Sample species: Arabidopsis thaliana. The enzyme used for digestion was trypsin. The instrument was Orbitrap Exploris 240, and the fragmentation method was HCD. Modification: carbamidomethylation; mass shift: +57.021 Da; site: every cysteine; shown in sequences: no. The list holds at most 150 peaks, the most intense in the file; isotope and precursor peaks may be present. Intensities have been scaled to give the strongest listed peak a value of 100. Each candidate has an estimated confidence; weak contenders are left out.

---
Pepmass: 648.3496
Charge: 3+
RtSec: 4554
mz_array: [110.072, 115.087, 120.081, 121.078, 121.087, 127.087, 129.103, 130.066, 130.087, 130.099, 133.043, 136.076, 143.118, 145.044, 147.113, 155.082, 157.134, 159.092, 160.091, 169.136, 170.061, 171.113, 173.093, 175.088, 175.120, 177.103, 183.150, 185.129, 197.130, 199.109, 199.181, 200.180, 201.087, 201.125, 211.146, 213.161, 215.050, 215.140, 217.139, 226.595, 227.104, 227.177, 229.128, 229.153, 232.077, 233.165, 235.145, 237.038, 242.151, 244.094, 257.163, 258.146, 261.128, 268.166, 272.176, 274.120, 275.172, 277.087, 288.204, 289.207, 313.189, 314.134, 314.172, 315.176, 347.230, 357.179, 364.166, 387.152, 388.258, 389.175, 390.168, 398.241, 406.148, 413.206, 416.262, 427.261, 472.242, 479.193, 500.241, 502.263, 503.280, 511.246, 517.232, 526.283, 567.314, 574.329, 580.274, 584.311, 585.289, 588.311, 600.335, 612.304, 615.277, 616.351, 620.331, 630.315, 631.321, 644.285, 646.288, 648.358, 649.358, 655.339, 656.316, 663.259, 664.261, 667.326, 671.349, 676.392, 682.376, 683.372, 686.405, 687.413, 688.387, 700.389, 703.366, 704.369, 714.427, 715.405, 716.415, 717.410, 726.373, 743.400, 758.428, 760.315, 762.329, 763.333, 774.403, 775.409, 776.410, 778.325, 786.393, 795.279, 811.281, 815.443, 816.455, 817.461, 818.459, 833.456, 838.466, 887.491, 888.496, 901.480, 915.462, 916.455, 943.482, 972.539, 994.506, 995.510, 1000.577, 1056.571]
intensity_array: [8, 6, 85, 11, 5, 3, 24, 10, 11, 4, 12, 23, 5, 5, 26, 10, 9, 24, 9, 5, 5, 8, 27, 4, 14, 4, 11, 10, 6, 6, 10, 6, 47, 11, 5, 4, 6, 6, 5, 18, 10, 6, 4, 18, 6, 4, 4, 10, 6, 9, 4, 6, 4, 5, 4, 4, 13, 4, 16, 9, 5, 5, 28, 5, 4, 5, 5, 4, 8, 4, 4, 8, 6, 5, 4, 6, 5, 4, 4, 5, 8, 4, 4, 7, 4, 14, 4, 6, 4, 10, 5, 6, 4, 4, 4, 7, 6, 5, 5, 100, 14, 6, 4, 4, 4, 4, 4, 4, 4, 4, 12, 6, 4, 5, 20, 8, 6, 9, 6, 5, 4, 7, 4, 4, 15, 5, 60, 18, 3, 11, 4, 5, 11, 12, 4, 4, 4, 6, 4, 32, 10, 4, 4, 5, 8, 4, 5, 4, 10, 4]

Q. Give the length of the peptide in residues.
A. It has 18 residues.

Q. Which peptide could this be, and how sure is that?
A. AEIISSVDQLIAEADIQK 99%

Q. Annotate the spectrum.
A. 147.113 = y1, 275.172 = y2, 388.258 = y3, 503.280 = y4, 574.329 = y5, 703.366 = y6, 774.403 = y7, 887.491 = y8, 1000.577 = y9, 815.443 = y15++, 201.087 = b2, 314.172 = b3, 427.261 = b4, 700.389 = b7, 943.482 = b9, 1056.571 = b10, 129.103 = y1-H2O, 130.087 = y1-NH3, 257.163 = y2-H2O, 258.146 = y2-NH3, 682.376 = b7-H2O, 173.093 = a2, 357.179 = int. DQL, 387.152 = int. AEAD, 315.176 = b3 M+1, 704.369 = y6 M+1, 775.409 = y7 M+1, 776.410 = y7 M+2, 888.496 = y8 M+1

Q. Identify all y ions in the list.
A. y1, y2, y3, y4, y5, y6, y7, y8, y9 and y15.

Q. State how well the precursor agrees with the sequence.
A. The error is +0.6 ppm relative to the theoretical m/z of 648.3492.

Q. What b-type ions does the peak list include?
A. b2, b3, b4, b7, b9 and b10.